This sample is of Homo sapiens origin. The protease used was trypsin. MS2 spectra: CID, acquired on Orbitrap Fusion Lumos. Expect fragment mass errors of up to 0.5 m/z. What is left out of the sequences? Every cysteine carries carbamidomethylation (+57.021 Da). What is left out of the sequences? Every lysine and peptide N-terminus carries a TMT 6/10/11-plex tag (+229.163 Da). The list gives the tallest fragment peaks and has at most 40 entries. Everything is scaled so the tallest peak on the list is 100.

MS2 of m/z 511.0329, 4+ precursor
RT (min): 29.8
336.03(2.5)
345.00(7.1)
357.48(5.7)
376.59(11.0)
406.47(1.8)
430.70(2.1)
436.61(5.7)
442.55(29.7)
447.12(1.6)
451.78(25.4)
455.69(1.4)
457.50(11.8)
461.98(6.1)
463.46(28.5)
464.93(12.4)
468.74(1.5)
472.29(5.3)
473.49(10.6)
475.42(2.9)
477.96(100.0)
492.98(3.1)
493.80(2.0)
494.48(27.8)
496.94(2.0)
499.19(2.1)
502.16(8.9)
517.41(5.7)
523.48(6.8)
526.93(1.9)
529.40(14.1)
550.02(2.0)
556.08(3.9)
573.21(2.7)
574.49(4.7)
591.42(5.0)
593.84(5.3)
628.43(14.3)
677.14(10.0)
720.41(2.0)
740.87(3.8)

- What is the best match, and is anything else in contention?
  IEVKEES(+79.97)PQSK (confident)

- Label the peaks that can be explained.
    376.59 y1
  463.46 y2
  464.93 b4²⁺
  472.29 b2
  492.98 y6²⁺
  529.40 b5²⁺
  591.42 y3
  628.43 b7-H3PO4²⁺
  677.14 b8-H3PO4²⁺

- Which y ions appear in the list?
  y1, y2, y3 and y6.